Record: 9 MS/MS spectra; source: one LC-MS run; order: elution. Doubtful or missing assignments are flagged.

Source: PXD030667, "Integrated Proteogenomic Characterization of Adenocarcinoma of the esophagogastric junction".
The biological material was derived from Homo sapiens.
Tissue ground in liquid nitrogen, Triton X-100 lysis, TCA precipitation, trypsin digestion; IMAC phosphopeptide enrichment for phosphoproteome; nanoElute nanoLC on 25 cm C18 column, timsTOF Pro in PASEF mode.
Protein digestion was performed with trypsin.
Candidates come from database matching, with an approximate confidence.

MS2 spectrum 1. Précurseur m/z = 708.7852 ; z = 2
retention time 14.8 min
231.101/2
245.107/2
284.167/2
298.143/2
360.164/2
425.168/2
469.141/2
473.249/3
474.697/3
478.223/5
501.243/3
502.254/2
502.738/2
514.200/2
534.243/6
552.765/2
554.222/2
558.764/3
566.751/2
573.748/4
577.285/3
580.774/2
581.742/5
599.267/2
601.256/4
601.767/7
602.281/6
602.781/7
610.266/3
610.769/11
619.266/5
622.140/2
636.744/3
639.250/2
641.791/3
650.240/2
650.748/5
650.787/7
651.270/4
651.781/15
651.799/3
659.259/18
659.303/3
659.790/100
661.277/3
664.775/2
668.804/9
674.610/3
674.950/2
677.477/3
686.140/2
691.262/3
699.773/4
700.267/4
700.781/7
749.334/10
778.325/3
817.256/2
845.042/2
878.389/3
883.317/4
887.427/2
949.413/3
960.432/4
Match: DSRIS[Phospho]EDETER (55%); else DS[Phospho]RISEDETER (5%)
Localization is not certain.
Assigned peaks for the first candidate: 534.243 [y4+]; 778.325 [y6+]; 651.270 [y10++]; 639.250 [b5+]; 883.317 [b7+]; 960.432 [y8-H3PO4+]; 558.764 [y9-H3PO4++]; 602.281 [y10-H3PO4++]; 659.790 [precursor-H3PO4++]; 699.773 [precursor-H2O++]; 700.267 [precursor-NH3++]; 602.781 [y10-H3PO4++ isotope]

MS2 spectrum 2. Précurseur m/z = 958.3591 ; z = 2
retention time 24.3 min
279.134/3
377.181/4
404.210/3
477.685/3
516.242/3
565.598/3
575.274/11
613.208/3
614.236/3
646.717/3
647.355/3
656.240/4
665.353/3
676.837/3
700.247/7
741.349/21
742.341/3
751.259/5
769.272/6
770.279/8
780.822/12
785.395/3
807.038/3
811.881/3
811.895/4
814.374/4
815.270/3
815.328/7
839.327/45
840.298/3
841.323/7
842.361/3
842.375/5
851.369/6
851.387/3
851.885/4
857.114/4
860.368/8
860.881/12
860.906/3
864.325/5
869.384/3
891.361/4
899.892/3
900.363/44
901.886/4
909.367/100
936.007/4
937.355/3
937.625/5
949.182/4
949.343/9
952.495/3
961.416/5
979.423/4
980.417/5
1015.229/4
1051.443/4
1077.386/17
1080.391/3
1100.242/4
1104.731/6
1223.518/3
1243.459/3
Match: TSSKES[Phospho]S[Phospho]PIPS[Phospho]PTSDR (55%); else TSS[Phospho]KESS[Phospho]PIPS[Phospho]PTSDR (15%)
Localization is not certain.
Assigned peaks for the first candidate: 377.181 [y3+]; 575.274 [y5+]; 839.327 [y7+]; 864.325 [y14++]; 404.210 [b4+]; 700.247 [b6+]; 1077.386 [b9+]; 770.279 [b13++]; 741.349 [y7-H3PO4+]; 516.242 [y9-H2O++]; 815.328 [y14-H3PO4++]; 769.272 [b7-H3PO4+]; 979.423 [b9-H3PO4+]; 1243.459 [b11-H3PO4+]; 909.367 [precursor-H3PO4++]; 949.343 [precursor-H2O++]

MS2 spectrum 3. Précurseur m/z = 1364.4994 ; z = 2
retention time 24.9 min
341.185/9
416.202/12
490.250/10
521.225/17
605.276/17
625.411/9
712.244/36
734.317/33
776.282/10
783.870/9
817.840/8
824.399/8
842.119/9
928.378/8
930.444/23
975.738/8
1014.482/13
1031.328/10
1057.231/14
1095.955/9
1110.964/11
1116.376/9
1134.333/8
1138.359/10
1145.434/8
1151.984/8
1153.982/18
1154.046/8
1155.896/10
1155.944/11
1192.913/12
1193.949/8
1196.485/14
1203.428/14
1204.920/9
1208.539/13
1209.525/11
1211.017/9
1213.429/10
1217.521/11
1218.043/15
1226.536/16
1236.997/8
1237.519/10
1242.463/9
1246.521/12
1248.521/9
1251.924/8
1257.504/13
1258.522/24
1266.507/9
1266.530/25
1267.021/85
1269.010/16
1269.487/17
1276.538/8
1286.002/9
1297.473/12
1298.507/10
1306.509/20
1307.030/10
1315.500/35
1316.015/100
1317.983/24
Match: KPDGVKES[Phospho]TES[Phospho]S[Phospho]NTT[Phospho]IEDEDVK (20%); else KPDGVKESTES[Phospho]S[Phospho]NT[Phospho]T[Phospho]IEDEDVK (10%); else KPDGVKEST[Phospho]ES[Phospho]S[Phospho]NTT[Phospho]IEDEDVK (10%); else KPDGVKES[Phospho]T[Phospho]ESS[Phospho]NTT[Phospho]IEDEDVK (5%)
Localization is not certain.
Assigned peaks for the first candidate: 490.250 [y4+]; 605.276 [y5+]; 734.317 [y6+]; 1116.376 [y17++]; 1251.924 [y20++]; 341.185 [b3+]; 930.444 [y8-H3PO4+]; 1145.434 [y19-H3PO4++]; 1192.913 [b20-H3PO4++]; 1242.463 [b21-H3PO4++]; 1315.500 [precursor-H3PO4++]

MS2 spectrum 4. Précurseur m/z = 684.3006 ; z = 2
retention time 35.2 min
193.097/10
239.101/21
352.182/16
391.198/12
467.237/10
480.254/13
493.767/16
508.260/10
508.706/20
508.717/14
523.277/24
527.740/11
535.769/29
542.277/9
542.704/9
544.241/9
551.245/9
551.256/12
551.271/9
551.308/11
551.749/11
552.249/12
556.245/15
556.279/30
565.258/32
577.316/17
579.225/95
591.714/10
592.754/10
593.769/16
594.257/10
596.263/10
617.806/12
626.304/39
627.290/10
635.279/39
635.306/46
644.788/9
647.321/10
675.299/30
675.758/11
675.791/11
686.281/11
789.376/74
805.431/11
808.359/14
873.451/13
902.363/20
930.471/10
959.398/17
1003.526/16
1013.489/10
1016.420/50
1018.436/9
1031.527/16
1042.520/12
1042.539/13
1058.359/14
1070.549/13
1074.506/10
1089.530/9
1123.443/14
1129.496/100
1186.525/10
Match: GTS[Phospho]PRPPEGGLGY (95%)
Modifications: phosphorylation on S3
Theoretical neutral mass: 1366.5918 Da
Precursor error: -3.8 ppm
Assigned peaks: 239.101 [y2+]; 352.182 [y3+]; 789.376 [y8+]; 1042.539 [y10+]; 579.225 [b5+]; 902.363 [b8+]; 959.398 [b9+]; 1016.420 [b10+]; 508.717 [b10++]; 1129.496 [b11+]; 565.258 [b11++]; 1186.525 [b12+]; 593.769 [b12++]; 391.198 [y4-H2O+]; 556.279 [y11-H3PO4++]; 596.263 [y11-H2O++]; 1031.527 [b11-H3PO4+]; 556.245 [b11-H2O++]; 635.306 [precursor-H3PO4++]; 675.299 [precursor-H2O++]; 675.791 [precursor-NH3++]; 480.254 [internal RPPE]

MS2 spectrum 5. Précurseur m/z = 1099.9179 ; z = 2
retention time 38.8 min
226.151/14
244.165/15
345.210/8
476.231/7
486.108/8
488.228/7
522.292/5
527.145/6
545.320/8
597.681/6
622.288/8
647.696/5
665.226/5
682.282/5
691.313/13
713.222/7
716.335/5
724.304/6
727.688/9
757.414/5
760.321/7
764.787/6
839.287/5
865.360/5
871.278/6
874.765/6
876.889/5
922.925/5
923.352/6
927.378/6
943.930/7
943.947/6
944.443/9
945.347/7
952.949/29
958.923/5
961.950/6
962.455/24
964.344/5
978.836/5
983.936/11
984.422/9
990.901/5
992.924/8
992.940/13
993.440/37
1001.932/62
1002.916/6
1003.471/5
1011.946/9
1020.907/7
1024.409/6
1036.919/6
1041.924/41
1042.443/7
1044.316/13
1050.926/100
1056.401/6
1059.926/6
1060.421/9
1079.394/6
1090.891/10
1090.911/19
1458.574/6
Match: SYSRQS[Phospho]SS[Phospho]S[Phospho]DTDLSLTPK (10%); else SYSRQS[Phospho]SS[Phospho]SDT[Phospho]DLSLTPK (10%); else SYSRQS[Phospho]S[Phospho]SS[Phospho]DTDLSLTPK (5%); else SYSRQS[Phospho]S[Phospho]SSDT[Phospho]DLSLTPK (5%)
Localization is not certain.
Assigned peaks for the first candidate: 244.165 [y2+]; 345.210 [y3+]; 545.320 [y5+]; 1056.401 [y17++]; 622.288 [b5+]; 871.278 [b14++]; 476.231 [b4-H2O+]; 691.313 [b6-H3PO4+]; 945.347 [b8-H3PO4+]; 1050.926 [precursor-H3PO4++]; 1090.911 [precursor-H2O++]

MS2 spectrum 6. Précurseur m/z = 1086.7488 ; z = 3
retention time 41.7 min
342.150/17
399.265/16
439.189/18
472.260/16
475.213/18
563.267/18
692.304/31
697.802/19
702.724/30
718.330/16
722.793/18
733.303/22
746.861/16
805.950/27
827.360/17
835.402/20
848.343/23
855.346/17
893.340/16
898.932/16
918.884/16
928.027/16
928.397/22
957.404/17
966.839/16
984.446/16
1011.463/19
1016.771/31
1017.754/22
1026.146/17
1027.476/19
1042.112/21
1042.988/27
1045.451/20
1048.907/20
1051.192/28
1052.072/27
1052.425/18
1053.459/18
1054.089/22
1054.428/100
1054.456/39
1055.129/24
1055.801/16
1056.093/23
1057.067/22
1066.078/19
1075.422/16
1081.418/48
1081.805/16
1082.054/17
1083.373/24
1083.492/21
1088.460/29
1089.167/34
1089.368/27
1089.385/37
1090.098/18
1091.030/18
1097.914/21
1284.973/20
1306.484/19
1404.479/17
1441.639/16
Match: TTGSGATDSKDDDDIDLFGS[Phospho]DDEEESEEAK (50%)
Assigned peaks: 563.267 [y5+]; 692.304 [y6+]; 1404.479 [y12+]; 702.724 [y12++]; 475.213 [b6+]; 1306.484 [y12-H3PO4+]; 918.884 [b18-H2O++]; 1054.089 [precursor-H3PO4+++]

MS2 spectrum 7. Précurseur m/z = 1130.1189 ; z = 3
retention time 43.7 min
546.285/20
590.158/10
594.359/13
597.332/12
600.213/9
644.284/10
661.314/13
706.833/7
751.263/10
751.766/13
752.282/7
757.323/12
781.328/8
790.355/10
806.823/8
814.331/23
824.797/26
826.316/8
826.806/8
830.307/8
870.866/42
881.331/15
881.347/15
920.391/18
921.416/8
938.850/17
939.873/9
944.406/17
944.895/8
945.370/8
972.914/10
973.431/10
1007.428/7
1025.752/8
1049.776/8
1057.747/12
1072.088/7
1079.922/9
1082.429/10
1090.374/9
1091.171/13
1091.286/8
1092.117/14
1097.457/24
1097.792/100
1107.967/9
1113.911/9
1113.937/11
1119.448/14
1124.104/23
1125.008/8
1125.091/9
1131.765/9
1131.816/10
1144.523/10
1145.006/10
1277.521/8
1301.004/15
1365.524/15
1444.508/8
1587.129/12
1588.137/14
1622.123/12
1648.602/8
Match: KPATPAEDDEDDDIDLFGS[Phospho]DNEEEDKEAAQ (90%)
Modifications: phosphorylation on S19
Theoretical neutral mass: 3387.3311 Da
Precursor error: +1.1 ppm
Assigned peaks: 546.285 [y5+]; 661.314 [y6+]; 790.355 [y7+]; 1277.521 [y11+]; 1444.508 [y12+]; 751.263 [y13++]; 1648.602 [y14+]; 824.797 [y14++]; 881.347 [y15++]; 938.850 [y16++]; 814.331 [b15++]; 870.866 [b16++]; 944.406 [b17++]; 972.914 [b18++]; 1113.937 [b20++]; 644.284 [y6-NH3+]; 1622.123 [y29-NH3++]; 1007.428 [b19-H3PO4++]; 1097.457 [precursor-H3PO4+++]; 1124.104 [precursor-H2O+++]; 751.766 [y13++ isotope]

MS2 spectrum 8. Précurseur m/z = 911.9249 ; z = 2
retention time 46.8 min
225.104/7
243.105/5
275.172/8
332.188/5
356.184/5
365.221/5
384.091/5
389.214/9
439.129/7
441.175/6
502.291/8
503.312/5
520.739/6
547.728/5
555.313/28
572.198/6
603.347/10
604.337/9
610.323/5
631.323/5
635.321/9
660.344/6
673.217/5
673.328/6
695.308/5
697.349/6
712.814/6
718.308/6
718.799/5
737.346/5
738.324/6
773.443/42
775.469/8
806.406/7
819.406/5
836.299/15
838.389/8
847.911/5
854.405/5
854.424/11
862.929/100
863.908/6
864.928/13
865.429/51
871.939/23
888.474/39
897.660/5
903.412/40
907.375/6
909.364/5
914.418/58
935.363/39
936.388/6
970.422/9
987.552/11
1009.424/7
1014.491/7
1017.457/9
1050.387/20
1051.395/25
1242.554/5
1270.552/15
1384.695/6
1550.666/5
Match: DRS[Phospho]SFYVN[Deamidated]GLTLGGQK (90%)
Modifications: phosphorylation on S3 and deamidation on N8
Theoretical neutral mass: 1821.8298 Da
Precursor error: +3.0 ppm
Assigned peaks: 275.172 [y2+]; 332.188 [y3+]; 389.214 [y4+]; 502.291 [y5+]; 603.347 [y6+]; 773.443 [y8+]; 888.474 [y9+]; 987.552 [y10+]; 1384.695 [y13+]; 854.405 [y15++]; 439.129 [b3+]; 836.299 [b6+]; 935.363 [b7+]; 1050.387 [b8+]; 738.324 [b6-H3PO4+]; 1009.424 [b9-H3PO4+]; 697.349 [b13-H3PO4++]; 862.929 [precursor-H3PO4++]; 903.412 [precursor-NH3++]; 243.105 [internal GGQ]; 1051.395 [b8+ isotope]

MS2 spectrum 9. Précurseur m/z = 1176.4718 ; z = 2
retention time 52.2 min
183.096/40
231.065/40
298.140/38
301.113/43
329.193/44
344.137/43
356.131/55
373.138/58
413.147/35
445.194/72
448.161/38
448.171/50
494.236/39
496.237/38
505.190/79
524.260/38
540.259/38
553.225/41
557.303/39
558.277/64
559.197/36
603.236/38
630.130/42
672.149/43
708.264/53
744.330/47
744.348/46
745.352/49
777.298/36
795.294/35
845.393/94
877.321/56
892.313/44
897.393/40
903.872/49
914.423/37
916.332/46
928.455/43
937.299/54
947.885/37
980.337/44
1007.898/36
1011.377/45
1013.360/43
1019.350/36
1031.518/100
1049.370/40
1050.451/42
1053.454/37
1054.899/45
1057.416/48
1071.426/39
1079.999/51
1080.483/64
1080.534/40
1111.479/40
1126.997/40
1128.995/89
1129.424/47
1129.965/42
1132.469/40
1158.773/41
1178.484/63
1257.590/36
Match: DN[Deamidated]LTLWTSENQGDEGDAGEGEN (85%)
Modifications: deamidation on N2
Theoretical neutral mass: 2350.9309 Da
Precursor error: -0.8 ppm
Assigned peaks: 448.171 [y4+]; 505.190 [y5+]; 877.321 [y9+]; 1049.370 [y11+]; 231.065 [b2+]; 445.194 [b4+]; 558.277 [b5+]; 744.348 [b6+]; 845.393 [b7+]; 301.113 [y3-H2O+]; 559.197 [y6-NH3+]; 540.259 [b5-H2O+]; 914.423 [b8-H2O+]; 373.138 [internal EGDA]